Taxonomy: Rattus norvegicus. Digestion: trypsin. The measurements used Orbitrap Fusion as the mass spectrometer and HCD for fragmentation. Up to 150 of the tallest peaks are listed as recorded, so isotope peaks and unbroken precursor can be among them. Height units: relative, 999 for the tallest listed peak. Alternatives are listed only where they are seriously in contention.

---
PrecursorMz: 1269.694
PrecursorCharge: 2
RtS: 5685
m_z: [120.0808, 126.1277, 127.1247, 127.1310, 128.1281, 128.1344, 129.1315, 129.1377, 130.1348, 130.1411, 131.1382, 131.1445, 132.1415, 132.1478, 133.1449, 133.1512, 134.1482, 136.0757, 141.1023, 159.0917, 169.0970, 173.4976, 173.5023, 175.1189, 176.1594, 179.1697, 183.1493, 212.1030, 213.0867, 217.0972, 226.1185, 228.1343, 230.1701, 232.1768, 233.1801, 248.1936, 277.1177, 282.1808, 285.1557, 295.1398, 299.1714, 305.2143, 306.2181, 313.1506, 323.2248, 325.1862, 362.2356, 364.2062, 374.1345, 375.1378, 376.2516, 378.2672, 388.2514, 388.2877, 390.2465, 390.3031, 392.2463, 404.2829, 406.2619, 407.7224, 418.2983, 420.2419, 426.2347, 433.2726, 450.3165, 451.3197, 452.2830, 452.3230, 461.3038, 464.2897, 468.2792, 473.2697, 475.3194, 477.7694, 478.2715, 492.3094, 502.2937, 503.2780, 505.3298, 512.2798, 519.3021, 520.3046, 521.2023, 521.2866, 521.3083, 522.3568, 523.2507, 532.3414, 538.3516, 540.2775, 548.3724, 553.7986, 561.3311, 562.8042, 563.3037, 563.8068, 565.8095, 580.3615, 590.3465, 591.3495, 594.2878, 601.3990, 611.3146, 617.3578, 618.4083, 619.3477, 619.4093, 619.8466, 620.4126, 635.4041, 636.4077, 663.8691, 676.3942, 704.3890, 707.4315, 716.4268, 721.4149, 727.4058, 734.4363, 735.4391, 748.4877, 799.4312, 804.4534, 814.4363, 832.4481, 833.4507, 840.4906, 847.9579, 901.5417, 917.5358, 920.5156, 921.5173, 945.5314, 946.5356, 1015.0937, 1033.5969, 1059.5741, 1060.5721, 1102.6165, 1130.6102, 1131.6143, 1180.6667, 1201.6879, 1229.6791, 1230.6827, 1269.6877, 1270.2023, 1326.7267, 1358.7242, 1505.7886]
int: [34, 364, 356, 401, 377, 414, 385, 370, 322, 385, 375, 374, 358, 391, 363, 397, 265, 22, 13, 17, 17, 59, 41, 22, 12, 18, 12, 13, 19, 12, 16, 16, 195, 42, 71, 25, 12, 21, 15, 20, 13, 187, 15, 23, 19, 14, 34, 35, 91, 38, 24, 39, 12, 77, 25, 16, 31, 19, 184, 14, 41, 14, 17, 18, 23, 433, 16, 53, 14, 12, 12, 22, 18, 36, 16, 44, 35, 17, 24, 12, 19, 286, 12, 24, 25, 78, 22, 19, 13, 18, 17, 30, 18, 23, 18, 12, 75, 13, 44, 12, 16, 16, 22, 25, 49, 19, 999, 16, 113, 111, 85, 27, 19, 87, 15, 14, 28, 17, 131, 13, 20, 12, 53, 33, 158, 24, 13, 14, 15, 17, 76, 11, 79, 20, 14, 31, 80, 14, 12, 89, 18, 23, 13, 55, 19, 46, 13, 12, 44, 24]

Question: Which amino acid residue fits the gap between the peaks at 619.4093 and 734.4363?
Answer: The match is aspartate (D): gap 115.0270, residue mass 115.0269.

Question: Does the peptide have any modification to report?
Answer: Yes. What should be reported: a TMTpro tag on the N-terminus and a TMTpro tag on K17.

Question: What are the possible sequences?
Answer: [+304.2071]-TNPSQLNAVEFLWDPAK[+304.2071], 99%

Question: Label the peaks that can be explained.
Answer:
  120.0808 imm. F
  126.1277 tag reporter
  127.1247 tag reporter
  127.1310 tag reporter
  128.1281 tag reporter
  128.1344 tag reporter
  129.1315 tag reporter
  129.1377 tag reporter
  130.1348 tag reporter
  130.1411 tag reporter
  131.1382 tag reporter
  131.1445 tag reporter
  132.1415 tag reporter
  132.1478 tag reporter
  133.1449 tag reporter
  133.1512 tag reporter
  134.1482 tag reporter
  141.1023 int. PA-28
  159.0917 imm. W
  169.0970 int. PA
  212.1030 int. NP
  213.0867 int. DP
  228.1343 int. LN
  277.1177 int. EF
  285.1557 int. NAV
  295.1398 int. PSQ-18
  299.1714 int. LNA
  305.2143 whole tag
  306.2181 whole tag M+1
  313.1506 int. PSQ
  378.2672 a1
  406.2619 b1
  426.2347 int. PSQL
  451.3197 y1
  452.3230 y1 M+1
  492.3094 a2
  502.2937 b2-18
  503.2780 b2-17
  505.3298 y2-17
  520.3046 b2
  521.3083 b2 M+1
  522.3568 y2
  540.2775 int. PSQLN
  601.3990 y3-18
  611.3146 int. PSQLNA
  617.3578 b3
  619.4093 y3
  620.4126 y3 M+1
  676.3942 a4
  704.3890 b4
  716.4268 y4-18
  734.4363 y4
  735.4391 y4 M+1
  804.4534 a5
  814.4363 b5-18
  832.4481 b5
  833.4507 b5 M+1
  917.5358 a6
  920.5156 y5
  921.5173 y5 M+1
  945.5314 b6
  946.5356 b6 M+1
  1033.5969 y6
  1059.5741 b7
  1060.5721 b7 M+1
  1102.6165 a8
  1130.6102 b8
  1131.6143 b8 M+1
  1180.6667 y7
  1201.6879 a9
  1229.6791 b9
  1230.6827 b9 M+1
  1269.6877 precursor^2
  1358.7242 b10
  1505.7886 b11

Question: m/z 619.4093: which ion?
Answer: m/z 619.4093, ion y3, the last 3 residues (PAK), charge 1+.

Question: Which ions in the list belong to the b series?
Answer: b1, b2, b3, b4, b5, b6, b7, b8, b9, b10 and b11.